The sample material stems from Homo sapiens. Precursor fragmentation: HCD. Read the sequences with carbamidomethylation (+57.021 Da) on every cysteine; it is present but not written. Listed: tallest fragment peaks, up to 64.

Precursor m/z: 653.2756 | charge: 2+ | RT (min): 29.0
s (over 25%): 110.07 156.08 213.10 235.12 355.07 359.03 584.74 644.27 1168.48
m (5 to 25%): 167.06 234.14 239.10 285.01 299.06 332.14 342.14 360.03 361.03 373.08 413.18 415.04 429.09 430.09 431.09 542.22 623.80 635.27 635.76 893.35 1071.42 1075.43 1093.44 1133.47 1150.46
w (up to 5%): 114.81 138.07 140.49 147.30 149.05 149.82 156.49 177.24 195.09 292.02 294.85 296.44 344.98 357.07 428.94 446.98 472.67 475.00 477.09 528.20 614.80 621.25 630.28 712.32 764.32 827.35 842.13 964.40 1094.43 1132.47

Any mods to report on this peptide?
None.

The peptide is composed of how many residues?
12 amino acid residues.

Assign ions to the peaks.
[(110.07, "H immonium"), (138.07, "y1-18"), (156.08, "y1"), (195.09, "y2-18"), (213.10, "y2"), (235.12, "b2"), (332.14, "b3-18"), (342.14, "y3"), (413.18, "y4"), (528.20, "int PDEDA"), (542.22, "y5"), (584.74, "y11^2"), (644.27, "prec-18^2"), (712.32, "y7"), (764.32, "b7"), (827.35, "y8"), (893.35, "b8"), (964.40, "b9"), (1071.42, "y10"), (1075.43, "b10-18"), (1093.44, "b10"), (1132.47, "b11-18"), (1150.46, "b11"), (1168.48, "y11")]

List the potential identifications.
- HPDEDAVEAEGH (99%)